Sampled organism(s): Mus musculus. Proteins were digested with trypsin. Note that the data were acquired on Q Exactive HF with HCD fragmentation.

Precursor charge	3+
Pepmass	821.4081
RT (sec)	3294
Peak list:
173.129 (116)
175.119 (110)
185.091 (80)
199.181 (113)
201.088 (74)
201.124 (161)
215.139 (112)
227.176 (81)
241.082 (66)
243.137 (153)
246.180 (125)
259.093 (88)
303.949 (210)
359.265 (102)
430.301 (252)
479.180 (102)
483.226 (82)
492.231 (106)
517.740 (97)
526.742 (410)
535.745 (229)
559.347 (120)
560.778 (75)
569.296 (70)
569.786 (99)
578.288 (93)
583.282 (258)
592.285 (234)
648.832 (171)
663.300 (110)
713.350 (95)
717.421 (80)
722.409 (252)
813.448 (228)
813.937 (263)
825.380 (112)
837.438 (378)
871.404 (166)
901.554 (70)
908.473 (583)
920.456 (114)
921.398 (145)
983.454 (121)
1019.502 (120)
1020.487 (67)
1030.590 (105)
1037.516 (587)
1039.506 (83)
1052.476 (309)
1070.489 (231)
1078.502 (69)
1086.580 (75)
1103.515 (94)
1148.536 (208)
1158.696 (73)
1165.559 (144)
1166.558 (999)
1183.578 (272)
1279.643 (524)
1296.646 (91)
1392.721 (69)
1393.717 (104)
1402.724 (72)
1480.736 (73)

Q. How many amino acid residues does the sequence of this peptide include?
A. Peptide length = 23 residues.

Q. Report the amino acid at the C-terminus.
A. Lysine (K)

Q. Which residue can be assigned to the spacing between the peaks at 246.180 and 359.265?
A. Gap: 113.085 | Match: leucine or isoleucine (L/I) | Residue mass: 113.084

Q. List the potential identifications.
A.
1. NKHGETSASASLLEEADYEALVK (high)

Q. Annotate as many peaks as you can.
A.
y10	1166.558
y9	1037.516
y8	908.473
y11	1279.643
b11-H2O^2	526.742
y7	837.438
b20^2	1052.476
b12	1183.578
b12-H2O^2	583.282
y6	722.409
y4	430.301
b12^2	592.285
b11	1070.489
b11^2	535.745
y10-H2O	1148.536
b13^2	648.832
internal SL	201.124
b12-H2O	1165.559
y2	246.180
b10	983.454
y5	559.347
y9-H2O	1019.502
internal SL-CO	173.129
internal LL-CO	199.181
b8	825.380
b10^2	492.231
y12+i	1393.717
y3	359.265
internal EADY	479.180
b14^2	713.350
b13	1296.646
internal EE	259.093
b10-H2O^2	483.226
internal LL	227.176
internal EA	201.088
y12	1392.721
y9-NH3	1020.487
internal EE-H2O	241.082